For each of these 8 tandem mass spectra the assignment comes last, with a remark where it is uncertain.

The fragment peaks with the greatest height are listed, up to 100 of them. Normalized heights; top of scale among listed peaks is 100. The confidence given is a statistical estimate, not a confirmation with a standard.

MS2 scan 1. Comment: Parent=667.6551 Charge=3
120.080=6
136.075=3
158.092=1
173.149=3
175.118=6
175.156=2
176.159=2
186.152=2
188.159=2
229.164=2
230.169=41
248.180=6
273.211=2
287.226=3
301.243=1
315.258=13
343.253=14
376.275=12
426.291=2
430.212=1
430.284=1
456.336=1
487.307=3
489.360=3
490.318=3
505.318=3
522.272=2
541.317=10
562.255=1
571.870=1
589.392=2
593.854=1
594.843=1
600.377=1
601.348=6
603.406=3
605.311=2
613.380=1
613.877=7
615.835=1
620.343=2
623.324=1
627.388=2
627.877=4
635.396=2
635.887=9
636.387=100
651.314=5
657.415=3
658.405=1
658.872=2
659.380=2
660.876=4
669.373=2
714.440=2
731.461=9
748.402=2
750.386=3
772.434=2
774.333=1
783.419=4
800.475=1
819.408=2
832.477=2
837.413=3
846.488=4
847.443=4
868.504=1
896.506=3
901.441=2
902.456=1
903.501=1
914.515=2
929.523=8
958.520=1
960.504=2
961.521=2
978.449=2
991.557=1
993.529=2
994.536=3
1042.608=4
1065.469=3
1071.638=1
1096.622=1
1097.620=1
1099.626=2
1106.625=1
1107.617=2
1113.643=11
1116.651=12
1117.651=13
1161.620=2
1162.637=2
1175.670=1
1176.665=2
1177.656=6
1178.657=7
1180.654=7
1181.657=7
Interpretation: (tmt)-YEEVSVSGFEEFH(cam)R
Confidence in the match: very low, 35%
Fragment ions: 175.118 [y1] | 978.449 [y7] | 1065.469 [y8] | 522.272 [b2] | 651.314 [b3] | 750.386 [b4] | 837.413 [b5] | 158.092 [y1-NH3] | 819.408 [b5-H2O] | 623.324 [a3] | 120.080 [F immonium] | 136.075 [Y immonium] | 230.169 [whole tag]

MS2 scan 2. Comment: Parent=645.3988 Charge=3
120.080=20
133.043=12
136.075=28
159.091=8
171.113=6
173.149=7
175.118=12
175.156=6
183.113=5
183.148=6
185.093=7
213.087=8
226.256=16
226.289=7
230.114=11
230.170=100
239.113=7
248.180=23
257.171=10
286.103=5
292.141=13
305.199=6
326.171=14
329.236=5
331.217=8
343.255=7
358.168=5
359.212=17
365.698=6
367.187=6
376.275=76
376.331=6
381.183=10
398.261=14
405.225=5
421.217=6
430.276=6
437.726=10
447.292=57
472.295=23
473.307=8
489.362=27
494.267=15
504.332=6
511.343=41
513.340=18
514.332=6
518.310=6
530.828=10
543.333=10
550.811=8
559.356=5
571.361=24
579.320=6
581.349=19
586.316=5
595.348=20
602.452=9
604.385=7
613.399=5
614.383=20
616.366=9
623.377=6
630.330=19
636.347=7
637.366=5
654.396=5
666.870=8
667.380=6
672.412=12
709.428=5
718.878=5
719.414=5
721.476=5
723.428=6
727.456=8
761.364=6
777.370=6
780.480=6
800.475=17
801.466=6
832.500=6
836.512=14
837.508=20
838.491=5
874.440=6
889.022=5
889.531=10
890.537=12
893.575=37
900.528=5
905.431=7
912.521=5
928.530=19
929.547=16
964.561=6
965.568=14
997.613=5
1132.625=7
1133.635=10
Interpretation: (tmt)-ELVTQQLPH(cam)LLK(tmt)
Confidence in the match: moderate, 75%
Fragment ions: 376.275 [y1] | 489.362 [y2] | 602.452 [y3] | 893.575 [y5] | 447.292 [y5++] | 359.212 [b1] | 472.295 [b2] | 571.361 [b3] | 672.412 [b4] | 800.475 [b5] | 928.530 [b6] | 666.870 [b9++] | 723.428 [b10++] | 559.356 [y7-NH3++] | 623.377 [y8-NH3++] | 654.396 [b4-H2O] | 331.217 [a1] | 900.528 [a6] | 405.225 [internal LPH(cam)] | 518.310 [internal LPH(cam)L] | 230.170 [whole tag]

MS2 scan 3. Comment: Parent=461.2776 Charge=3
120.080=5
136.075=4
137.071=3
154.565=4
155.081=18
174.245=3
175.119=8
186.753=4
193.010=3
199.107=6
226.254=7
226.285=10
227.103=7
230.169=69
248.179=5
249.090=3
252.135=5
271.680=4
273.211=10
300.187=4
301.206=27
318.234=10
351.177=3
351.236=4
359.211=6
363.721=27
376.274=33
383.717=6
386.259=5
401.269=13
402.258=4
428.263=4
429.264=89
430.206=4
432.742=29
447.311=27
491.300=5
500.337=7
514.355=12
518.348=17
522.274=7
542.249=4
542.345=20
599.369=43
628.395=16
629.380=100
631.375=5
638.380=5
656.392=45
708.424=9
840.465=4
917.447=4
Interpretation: (tmt)-AQLGGPE(-h2o)AAK(tmt)
Confidence in the match: high, 90%
Mods: a TMT 6/10/11-plex tag on the N-terminus, dehydration on E7 and a TMT 6/10/11-plex tag on K10
Elemental formula: C56[13C]8H106N14[15N]2O17
Calculated monoisotopic mass: 1380.8131 Da
Mass error: -1.5 ppm
From protein: Heat shock protein beta-1 (HSPB1, P04792)
Protein's organism: Homo sapiens
Fragment ions: 376.274 [y1] | 447.311 [y2] | 518.348 [y3] | 629.380 [y4] | 363.721 [y5++] | 301.206 [b1] | 429.264 [b2] | 542.345 [b3] | 599.369 [b4] | 656.392 [b5] | 500.337 [y3-H2O] | 708.424 [y5-H2O] | 383.717 [y6-NH3++] | 638.380 [b5-H2O] | 273.211 [a1] | 401.269 [a2] | 514.355 [a3] | 628.395 [a5] | 155.081 [internal GP] | 230.169 [whole tag]

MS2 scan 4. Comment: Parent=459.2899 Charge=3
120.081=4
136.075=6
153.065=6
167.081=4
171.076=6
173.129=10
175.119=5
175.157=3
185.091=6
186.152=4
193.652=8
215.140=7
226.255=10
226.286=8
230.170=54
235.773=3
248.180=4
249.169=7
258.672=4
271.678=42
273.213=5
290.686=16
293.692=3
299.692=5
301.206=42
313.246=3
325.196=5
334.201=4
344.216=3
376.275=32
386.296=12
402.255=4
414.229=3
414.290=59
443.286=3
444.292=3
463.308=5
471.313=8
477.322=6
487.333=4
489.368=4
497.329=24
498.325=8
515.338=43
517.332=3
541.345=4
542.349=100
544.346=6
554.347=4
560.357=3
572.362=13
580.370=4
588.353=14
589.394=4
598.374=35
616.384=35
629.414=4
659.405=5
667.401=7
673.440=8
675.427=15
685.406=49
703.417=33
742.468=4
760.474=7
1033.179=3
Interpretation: (tmt)-AITTSLT(-h2o)TK(tmt)
Confidence in the match: high, 85%
Mods: a TMT 6/10/11-plex tag on the N-terminus, dehydration on T7 and a TMT 6/10/11-plex tag on K9
Elemental formula: C56[13C]8H112N12[15N]2O18
Calculated monoisotopic mass: 1374.8488 Da
Mass error: -0.7 ppm
From protein: UDP-glucose:glycoprotein glucosyltransferase 1 (UGGT1, Q9NYU2)
Protein's organism: Homo sapiens
Fragment ions: 376.275 [y1] | 477.322 [y2] | 560.357 [y3] | 673.440 [y4] | 760.474 [y5] | 301.206 [b1] | 414.290 [b2] | 515.338 [b3] | 616.384 [b4] | 703.417 [b5] | 542.349 [y3-H2O] | 271.678 [y3-H2O++] | 742.468 [y5-H2O] | 497.329 [b3-H2O] | 598.374 [b4-H2O] | 685.406 [b5-H2O] | 273.213 [a1] | 386.296 [a2] | 167.081 [internal T(-h2o)T-H2O] | 185.091 [internal T(-h2o)T] | 215.140 [internal IT] | 230.170 [whole tag]

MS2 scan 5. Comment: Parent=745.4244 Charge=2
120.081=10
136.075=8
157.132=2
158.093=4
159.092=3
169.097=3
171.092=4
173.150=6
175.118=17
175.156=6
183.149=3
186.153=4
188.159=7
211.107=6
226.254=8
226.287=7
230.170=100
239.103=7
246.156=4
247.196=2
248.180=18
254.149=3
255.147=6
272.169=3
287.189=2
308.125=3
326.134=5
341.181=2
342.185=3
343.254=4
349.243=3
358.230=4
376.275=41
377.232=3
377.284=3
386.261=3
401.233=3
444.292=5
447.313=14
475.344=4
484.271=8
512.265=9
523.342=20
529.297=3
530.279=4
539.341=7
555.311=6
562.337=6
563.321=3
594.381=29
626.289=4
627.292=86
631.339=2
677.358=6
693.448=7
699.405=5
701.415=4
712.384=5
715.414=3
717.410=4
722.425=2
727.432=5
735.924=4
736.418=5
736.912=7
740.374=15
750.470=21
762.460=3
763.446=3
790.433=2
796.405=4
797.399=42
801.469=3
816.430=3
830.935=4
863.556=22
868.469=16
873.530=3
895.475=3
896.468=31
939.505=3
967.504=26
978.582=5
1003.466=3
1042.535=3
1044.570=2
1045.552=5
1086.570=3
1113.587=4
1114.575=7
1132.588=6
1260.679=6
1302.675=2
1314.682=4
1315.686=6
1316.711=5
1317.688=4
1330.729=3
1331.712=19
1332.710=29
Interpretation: (tmt)-NGQ(-nh3)DLGVAFK(tmt)
Confidence in the match: moderate, 65%
Also possible: (tmt)-N(-nh3)GQDLGVAFK(tmt) [very low, 5%]
Fragment ions (best match): 376.275 [y1] | 523.342 [y2] | 594.381 [y3] | 693.448 [y4] | 750.470 [y5] | 863.556 [y6] | 978.582 [y7] | 401.233 [b2] | 512.265 [b3] | 627.292 [b4] | 740.374 [b5] | 797.399 [b6] | 896.468 [b7] | 967.504 [b8] | 1114.575 [b9] | 484.271 [a3] | 712.384 [a5] | 868.469 [a7] | 939.505 [a8] | 1086.570 [a9] | 736.418 [parent-H2O++] | 736.912 [parent-NH3++] | 120.081 [F immonium] | 230.170 [whole tag]

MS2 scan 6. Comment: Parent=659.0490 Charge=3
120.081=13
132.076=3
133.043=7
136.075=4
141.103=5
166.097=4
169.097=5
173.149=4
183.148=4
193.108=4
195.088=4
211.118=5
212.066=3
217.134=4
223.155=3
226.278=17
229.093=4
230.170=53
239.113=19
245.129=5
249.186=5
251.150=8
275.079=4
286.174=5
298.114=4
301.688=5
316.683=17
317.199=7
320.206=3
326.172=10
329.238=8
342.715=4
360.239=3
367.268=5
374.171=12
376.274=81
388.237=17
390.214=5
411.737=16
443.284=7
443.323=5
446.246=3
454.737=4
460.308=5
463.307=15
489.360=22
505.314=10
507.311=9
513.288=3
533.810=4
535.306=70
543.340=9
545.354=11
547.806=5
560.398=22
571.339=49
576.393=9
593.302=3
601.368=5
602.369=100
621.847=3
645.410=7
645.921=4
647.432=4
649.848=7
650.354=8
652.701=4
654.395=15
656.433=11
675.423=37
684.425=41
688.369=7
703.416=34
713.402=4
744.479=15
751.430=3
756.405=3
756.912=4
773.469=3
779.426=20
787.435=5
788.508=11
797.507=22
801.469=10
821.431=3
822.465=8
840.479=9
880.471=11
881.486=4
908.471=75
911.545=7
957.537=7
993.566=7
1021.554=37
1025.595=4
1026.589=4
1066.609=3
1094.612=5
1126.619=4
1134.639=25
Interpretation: (tmt)-VNQIINNC(cam)IDALK(tmt) as its M+2 isotope
Confidence in the match: very high, 99%
Mods: a TMT 6/10/11-plex tag on the N-terminus, carbamidomethylation on C8 and a TMT 6/10/11-plex tag on K13
Elemental formula: C80[13C]8H151N21[15N]2O25S
Calculated monoisotopic mass: 1972.1181 Da
Fragment ions: 376.274 [y1] | 489.360 [y2] | 560.398 [y3] | 675.423 [y4] | 788.508 [y5] | 329.238 [b1] | 443.284 [b2] | 571.339 [b3] | 684.425 [b4] | 797.507 [b5] | 911.545 [b6] | 1025.595 [b7] | 543.340 [a3] | 656.433 [a4] | 652.701 [parent-NH3+++] | 133.043 [C(cam) immonium] | 230.170 [whole tag]

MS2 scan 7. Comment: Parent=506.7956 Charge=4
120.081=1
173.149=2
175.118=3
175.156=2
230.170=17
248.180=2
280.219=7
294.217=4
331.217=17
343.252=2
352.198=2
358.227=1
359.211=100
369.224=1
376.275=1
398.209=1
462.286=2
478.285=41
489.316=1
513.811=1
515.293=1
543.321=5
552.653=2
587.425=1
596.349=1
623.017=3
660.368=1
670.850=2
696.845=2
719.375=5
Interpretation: (tmt)-K(tmt)PPMNSMR(me2)GGLPPR
Confidence in the match: very low, 35%
Fragment ions: 175.118 [y1] | 369.224 [y3] | 596.349 [y6] | 670.850 [y12++] | 719.375 [y13++] | 587.425 [b1] | 294.217 [b1++] | 513.811 [b5++] | 552.653 [b11+++] | 352.198 [y3-NH3] | 230.170 [whole tag]

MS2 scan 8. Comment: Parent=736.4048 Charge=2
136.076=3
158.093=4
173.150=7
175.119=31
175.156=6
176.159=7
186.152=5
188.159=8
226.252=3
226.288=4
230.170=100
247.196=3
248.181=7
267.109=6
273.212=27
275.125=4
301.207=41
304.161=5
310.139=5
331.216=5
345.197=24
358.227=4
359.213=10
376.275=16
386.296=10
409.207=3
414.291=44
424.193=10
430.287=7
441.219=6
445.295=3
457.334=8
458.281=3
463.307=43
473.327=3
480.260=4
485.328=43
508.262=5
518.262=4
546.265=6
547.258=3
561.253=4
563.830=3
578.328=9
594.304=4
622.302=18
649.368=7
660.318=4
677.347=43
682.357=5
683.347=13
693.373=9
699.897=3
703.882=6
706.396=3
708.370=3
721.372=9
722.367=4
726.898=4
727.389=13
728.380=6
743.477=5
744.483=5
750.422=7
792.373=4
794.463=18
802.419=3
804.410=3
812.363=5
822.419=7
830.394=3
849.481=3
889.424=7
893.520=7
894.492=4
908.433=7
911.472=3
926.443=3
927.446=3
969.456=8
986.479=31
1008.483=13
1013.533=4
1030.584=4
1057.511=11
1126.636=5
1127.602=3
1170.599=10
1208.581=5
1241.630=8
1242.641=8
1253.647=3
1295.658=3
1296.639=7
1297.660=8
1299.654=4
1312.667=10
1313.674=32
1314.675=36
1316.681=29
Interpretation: (tmt)-ALAPPDVHHER as its M+1 isotope
Confidence in the match: very high, 99%
Mods: a TMT 6/10/11-plex tag on the N-terminus
Elemental formula: C62[13C]4H104N19[15N]O18
Calculated monoisotopic mass: 1469.7942 Da
From protein: Zinc transporter 7 (SLC30A7, Q8NEW0)
Protein's organism: Homo sapiens
Fragment ions: 175.119 [y1] | 304.161 [y2] | 441.219 [y3] | 677.347 [y5] | 792.373 [y6] | 889.424 [y7] | 986.479 [y8] | 1057.511 [y9] | 1170.599 [y10] | 301.207 [b1] | 414.291 [b2] | 485.328 [b3] | 794.463 [b6] | 893.520 [b7] | 1030.584 [b8] | 158.093 [y1-NH3] | 424.193 [y3-NH3] | 561.253 [y4-NH3] | 660.318 [y5-NH3] | 969.456 [y8-NH3] | 273.212 [a1] | 386.296 [a2] | 457.334 [a3] | 726.898 [parent-H2O++] | 727.389 [parent-NH3++] | 310.139 [internal PPD] | 409.207 [internal PPDV] | 546.265 [internal PPDVH] | 230.170 [whole tag]

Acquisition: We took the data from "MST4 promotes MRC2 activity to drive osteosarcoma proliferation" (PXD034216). The sample was prepared from Homo sapiens. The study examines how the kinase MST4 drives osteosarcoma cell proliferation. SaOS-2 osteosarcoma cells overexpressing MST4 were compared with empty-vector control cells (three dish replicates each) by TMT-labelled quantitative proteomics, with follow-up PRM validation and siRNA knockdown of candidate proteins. Sample details: strain: SaOS-2; material: osteosarcoma cells; tmt mix: MST4 overexpression and empty vector control, three replicates each. Cleaved with trypsin. Mass spectrometer: Orbitrap Fusion. Fragmentation method: HCD.